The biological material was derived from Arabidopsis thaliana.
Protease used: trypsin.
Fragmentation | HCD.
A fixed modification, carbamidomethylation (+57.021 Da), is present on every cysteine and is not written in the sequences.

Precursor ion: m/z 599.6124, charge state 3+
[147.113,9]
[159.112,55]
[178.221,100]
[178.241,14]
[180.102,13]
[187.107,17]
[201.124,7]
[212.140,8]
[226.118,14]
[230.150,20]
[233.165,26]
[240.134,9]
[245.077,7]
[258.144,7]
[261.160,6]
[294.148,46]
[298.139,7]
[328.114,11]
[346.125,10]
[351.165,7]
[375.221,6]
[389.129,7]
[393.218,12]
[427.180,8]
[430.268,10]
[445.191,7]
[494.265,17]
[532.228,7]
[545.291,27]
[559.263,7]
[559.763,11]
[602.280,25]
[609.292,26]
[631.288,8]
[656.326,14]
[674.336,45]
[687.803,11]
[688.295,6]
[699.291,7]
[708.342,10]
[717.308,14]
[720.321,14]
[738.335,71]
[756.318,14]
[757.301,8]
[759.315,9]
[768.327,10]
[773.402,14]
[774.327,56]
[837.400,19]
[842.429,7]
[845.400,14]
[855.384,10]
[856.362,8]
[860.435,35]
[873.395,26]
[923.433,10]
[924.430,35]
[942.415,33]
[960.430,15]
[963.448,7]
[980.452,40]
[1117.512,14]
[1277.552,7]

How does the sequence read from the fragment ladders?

A neutral mass of 1795.815 Da follows from the precursor at m/z 599.6124 with charge 3+.

Starting from water plus a proton (19.018), the y series reads from the C-terminus:
y1 147.113: +128.095 = K
y2 294.148: +147.035 = M(+15.99)
y3 393.218: +99.070 = V
y4 494.265: +101.047 = T
y5 609.292: +115.027 = D
y6 738.335: +129.043 = E
y7 837.400: +99.065 = V
y8 924.430: +87.030 = S
Last y ion to MH+: 872.39 = residues not identified by this step

With a proton (1.007) as the starting point, the b ladder from the N-terminus reads:
b2 258.144: +257.137 = perhaps E + K, or R + T (order unknown)
b ion 602.280: +344.136 = residues not identified by this step
b ion 717.308: +115.028 = D
b ion 774.327: +57.019 = G
b ion 873.395: +99.068 = V
b ion 960.430: +87.035 = S

Sequence with mass gaps: {257.137}{344.136}DGVSVEDTVM(ox)K.

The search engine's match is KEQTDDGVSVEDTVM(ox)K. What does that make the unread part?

257.137 = KE (calculated 257.138)
344.136 = QTD (calculated 344.133)
Peptide mass: 1795.815 Da (calculated).

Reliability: 99%
Matched peaks:
147.113	y1
159.112	internal VS-CO
187.107	internal VS
201.124	internal TV
230.150	a2
240.134	b2-H2O
245.077	internal ED
258.144	b2
294.148	y2
328.114	internal EDT-H2O
346.125	internal EDT
389.129	internal TDDG
393.218	y3
430.268	y4-CH4SO
445.191	internal VEDT
494.265	y4
545.291	y5-CH4SO
602.280	b5
609.292	y5
674.336	y6-CH4SO
699.291	b6-H2O
717.308	b6
720.321	y6-H2O
738.335	y6
756.318	b7-H2O
757.301	b7-NH3
773.402	y7-CH4SO
774.327	b7
837.400	y7
845.400	a8
855.384	b8-H2O
856.362	b8-NH3
860.435	y8-CH4SO
873.395	b8
924.430	y8
942.415	b9-H2O
960.430	b9
Probably co-isolated: FLCPCHGSQYNAQGR, charge 3, m/z 598.93; its peaks: b2 261.160, y6 708.342, y8 923.433, y9 980.452, y10 1117.512, y11 1277.552